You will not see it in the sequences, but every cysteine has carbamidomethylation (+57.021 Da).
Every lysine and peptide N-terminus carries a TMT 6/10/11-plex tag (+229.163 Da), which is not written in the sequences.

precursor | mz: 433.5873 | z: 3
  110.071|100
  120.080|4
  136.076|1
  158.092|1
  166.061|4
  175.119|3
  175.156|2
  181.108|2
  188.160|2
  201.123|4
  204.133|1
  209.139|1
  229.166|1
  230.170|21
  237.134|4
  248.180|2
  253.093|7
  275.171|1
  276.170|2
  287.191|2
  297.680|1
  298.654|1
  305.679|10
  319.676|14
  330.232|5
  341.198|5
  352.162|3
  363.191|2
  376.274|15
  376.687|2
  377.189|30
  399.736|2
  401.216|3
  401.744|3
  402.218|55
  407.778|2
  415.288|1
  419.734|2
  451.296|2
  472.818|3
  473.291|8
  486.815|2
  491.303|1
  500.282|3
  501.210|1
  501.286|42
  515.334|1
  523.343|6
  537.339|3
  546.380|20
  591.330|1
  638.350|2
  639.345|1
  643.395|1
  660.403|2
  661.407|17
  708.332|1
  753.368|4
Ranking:
  GDVHDIGK, confident
Modified residues: only the fixed ones
Monoisotopic mass: 1297.7396 Da
Mass error: +0.4 ppm
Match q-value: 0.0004
Order not shown by the fragments: I6-G7
Matched peaks: 376.274 y1 +K; 546.380 y3 +IG; 661.407 y4 +D; 399.736 y5 2+ +H; 287.191 b1 +G; 402.218 b2 +D; 501.286 b3 +V; 638.350 b4 +H; 319.676 b4 2+; 753.368 b5 +D; 377.189 b5 2+; 415.288 y2-H2O; 643.395 y4-H2O; 473.291 a3; 209.139 int(VH-CO); 237.134 int(VH); 253.093 int(HD); 352.162 int(DVH); 110.071 imm. H; 230.170 cleaved tag

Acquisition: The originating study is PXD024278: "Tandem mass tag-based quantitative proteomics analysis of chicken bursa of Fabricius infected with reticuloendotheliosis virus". The sample material stems from Gallus gallus. Experimental condition: strain: specific-pathogen-free chicken; material: bursa of Fabricius; fraction: 5. The peptides come from proteins digested with trypsin. Instrument: Q Exactive Plus (fragmentation by HCD).